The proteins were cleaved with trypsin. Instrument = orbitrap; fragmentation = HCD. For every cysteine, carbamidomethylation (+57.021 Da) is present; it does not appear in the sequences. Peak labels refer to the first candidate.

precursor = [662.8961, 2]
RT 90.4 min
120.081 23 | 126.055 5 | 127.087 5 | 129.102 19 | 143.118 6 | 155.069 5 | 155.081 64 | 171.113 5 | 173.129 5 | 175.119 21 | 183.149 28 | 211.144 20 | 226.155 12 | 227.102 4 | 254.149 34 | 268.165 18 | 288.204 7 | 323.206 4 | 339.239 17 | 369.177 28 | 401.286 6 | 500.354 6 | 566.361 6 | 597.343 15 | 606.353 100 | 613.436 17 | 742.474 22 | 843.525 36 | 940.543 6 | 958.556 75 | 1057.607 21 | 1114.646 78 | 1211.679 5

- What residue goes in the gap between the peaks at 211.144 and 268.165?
  They sit 57.021 apart, and that matches glycine (G) (residue mass 57.021).

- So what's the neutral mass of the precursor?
  The calculation (m/z − 1.00728) × 2 returns 1323.778 Da.

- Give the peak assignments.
  175.119 is y1 +R, 288.204 is y2 +L, 401.286 is y3 +I, 500.354 is y4 +V, 613.436 is y5 +L, 742.474 is y6 +E, 843.525 is y7 +T, 958.556 is y8 +D, 1057.607 is y9 +V, 1114.646 is y10 +G, 1211.679 is y11 +P, 606.353 is y11(2+), 211.144 is b2 +LP, 268.165 is b3 +G, 940.543 is y8-18, 597.343 is y11-18(2+), 183.149 is a2, 127.087 is internal-PG-28, 155.081 is internal-PG, 254.149 is internal-PGV, 369.177 is internal-PGVD

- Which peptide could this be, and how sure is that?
  1) LPGVDTELVILR - 99%